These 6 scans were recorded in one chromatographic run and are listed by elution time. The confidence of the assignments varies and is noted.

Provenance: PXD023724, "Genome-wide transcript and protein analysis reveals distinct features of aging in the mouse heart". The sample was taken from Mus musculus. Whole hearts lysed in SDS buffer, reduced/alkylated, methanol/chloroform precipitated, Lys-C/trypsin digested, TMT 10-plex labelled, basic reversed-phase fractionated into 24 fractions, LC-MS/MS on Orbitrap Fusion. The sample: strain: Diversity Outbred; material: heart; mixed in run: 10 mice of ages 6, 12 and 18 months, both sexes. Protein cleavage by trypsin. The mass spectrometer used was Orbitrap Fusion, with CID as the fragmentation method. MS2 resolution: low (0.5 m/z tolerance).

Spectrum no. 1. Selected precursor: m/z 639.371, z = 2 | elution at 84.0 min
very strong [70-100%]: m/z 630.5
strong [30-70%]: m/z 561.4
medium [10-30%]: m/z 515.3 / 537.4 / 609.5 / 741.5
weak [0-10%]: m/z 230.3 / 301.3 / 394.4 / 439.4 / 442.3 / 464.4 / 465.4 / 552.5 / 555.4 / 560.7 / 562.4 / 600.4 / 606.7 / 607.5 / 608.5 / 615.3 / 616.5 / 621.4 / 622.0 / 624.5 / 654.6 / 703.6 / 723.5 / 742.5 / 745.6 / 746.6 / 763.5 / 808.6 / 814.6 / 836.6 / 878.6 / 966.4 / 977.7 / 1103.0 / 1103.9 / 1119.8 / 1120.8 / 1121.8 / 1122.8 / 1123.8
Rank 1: (+229.16)-AVDSLVPIGR with a sodium ion in place of a proton (+21.982 Da); the site is not settled
Probability: 90%
Peak identities:
y4	442.3
b3	537.4
b4-NH3	607.5
b4-NH3 isotope	608.5
b4	624.5
p-H2O²⁺	630.5
y7	741.5
y7 isotope	742.5
b6	836.6
b9	1103.9

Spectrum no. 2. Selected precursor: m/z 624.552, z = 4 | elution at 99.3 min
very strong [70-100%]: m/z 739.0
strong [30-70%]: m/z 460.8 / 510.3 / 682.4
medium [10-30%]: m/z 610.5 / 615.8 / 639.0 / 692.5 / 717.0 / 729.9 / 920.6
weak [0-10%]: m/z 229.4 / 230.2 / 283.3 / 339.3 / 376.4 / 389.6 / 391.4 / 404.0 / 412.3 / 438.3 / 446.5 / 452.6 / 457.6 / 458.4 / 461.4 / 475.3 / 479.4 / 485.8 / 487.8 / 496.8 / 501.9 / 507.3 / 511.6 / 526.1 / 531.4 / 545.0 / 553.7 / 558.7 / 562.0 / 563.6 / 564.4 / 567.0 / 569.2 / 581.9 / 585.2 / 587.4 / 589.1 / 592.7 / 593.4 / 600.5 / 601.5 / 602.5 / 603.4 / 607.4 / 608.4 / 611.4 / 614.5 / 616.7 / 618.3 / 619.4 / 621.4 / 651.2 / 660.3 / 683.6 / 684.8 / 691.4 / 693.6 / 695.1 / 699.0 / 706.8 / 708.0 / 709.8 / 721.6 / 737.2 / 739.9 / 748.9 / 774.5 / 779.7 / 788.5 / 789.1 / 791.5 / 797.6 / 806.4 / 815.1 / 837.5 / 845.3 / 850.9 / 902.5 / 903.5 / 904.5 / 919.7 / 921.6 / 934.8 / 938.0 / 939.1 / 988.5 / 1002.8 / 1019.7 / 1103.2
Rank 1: (+229.16)-DLYANNVLSGGTTMYPGIADR with a potassium ion in place of a proton (+37.956 Da); the site is not settled
Probability: 90%
Peak identities:
b2	458.4
b6²⁺	460.8
b7²⁺	510.3
y5	569.2
a3	593.4
b3-H2O	603.4
y11²⁺	610.5
b3	621.4
y12²⁺ or b10²⁺	639.0
y13²⁺	682.4
b4	692.5
b4 isotope	693.6
y14-H2O²⁺	729.9
y14²⁺	739.0
b5	806.4
b6	920.6
b6 isotope	921.6

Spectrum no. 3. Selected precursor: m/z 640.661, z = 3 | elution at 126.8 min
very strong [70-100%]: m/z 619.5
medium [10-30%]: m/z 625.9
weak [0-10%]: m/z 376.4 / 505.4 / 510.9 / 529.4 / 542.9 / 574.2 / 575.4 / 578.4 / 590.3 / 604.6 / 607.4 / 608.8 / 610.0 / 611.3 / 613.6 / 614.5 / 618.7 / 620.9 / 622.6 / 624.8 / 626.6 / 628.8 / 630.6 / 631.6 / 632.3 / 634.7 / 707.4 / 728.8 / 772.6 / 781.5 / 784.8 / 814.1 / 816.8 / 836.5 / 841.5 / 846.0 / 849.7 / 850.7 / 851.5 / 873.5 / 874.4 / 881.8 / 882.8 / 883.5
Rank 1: unknown

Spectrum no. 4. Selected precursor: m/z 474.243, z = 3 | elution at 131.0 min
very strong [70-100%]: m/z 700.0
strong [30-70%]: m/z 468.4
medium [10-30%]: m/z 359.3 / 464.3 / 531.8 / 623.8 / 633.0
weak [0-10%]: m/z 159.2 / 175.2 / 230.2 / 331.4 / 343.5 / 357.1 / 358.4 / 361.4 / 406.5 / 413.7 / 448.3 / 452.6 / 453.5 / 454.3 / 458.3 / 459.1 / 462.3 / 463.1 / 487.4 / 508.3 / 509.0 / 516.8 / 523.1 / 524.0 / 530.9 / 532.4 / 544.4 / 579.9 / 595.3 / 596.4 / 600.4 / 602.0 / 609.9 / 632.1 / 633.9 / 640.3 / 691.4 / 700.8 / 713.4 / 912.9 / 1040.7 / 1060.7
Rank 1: (+229.16)-EQGFLSFWR with a sodium ion in place of a proton (+21.982 Da) (unlocalised)
Probability: 75%
Peak identities:
y1	175.2
b5²⁺	413.7
p-H2O³⁺	468.4
b7²⁺	530.9
b8²⁺	623.8
y5-NH3	691.4
b7	1060.7

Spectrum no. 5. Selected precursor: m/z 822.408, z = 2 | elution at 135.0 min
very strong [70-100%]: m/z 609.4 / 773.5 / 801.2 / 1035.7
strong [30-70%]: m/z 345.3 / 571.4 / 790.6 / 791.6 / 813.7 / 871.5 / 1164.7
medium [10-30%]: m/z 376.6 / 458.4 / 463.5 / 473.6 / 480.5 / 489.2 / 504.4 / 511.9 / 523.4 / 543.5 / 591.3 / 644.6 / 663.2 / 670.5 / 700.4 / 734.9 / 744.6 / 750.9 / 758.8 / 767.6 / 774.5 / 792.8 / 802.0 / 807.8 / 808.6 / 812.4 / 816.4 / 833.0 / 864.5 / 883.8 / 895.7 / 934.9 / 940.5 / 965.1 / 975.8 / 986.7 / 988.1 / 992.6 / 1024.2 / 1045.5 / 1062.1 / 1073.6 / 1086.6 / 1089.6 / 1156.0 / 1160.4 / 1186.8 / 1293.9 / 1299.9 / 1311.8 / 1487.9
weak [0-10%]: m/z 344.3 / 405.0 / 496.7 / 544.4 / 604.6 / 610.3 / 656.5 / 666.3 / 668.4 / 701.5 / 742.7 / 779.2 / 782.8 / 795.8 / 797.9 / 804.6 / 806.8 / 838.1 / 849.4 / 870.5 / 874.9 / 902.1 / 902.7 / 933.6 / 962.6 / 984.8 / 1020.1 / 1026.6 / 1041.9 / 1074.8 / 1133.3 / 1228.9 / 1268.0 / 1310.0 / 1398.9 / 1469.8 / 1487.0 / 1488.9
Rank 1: (+229.16)-DLLSDFDEFSAR
Probability: 99%
Calculated mass: 1642.8042 Da | Taxon: Mus musculus | Cleavage: one end was not made by the enzyme
Peak identities:
b1	345.3
b2	458.4
y4	480.5
a3	543.5
b3	571.4
y5	609.4
y5 isotope	610.3
b5	773.5
b5 isotope	774.5
p-H2O²⁺	813.7
y7	871.5
b6-H2O	902.7
y8	986.7
b7	1035.7
y9	1073.6
y9 isotope	1074.8
b8	1164.7
y10	1186.8
y11	1299.9
b9	1311.8
b10	1398.9
b11	1469.8

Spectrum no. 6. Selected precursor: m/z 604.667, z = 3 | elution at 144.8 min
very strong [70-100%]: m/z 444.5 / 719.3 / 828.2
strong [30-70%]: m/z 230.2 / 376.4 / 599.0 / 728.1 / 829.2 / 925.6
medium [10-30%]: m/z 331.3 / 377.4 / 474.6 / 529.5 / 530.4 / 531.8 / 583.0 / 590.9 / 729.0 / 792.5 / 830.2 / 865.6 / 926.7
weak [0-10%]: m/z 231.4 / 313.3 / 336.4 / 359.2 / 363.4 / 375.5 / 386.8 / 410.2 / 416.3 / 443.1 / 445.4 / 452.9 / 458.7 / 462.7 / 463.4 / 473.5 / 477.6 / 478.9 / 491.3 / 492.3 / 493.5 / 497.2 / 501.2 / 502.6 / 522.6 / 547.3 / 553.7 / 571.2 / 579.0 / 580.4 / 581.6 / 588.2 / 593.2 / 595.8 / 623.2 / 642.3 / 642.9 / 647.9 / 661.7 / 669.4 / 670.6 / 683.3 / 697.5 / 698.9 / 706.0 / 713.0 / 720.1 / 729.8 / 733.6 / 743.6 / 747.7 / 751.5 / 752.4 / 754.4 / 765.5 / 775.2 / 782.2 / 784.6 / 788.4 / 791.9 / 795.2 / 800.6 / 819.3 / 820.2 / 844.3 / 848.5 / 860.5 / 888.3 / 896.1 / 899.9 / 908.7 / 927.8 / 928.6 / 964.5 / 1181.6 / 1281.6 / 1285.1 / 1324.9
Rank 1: (+229.16)-EGIPALDNFLDK(+229.16) with a sodium ion in place of a proton (+21.982 Da); the site is not settled
Probability: 90%
Taxon: Mus musculus
Peak identities:
a1	331.3
b1	359.2
y1	376.4
y1 isotope	377.4
b2	416.3
y5²⁺	444.5
b3	529.5
p-H2O³⁺	599.0
b5	697.5
y10²⁺	698.9
b11²⁺	719.3
b6-H2O	792.5
b7	925.6
b7 isotope	926.7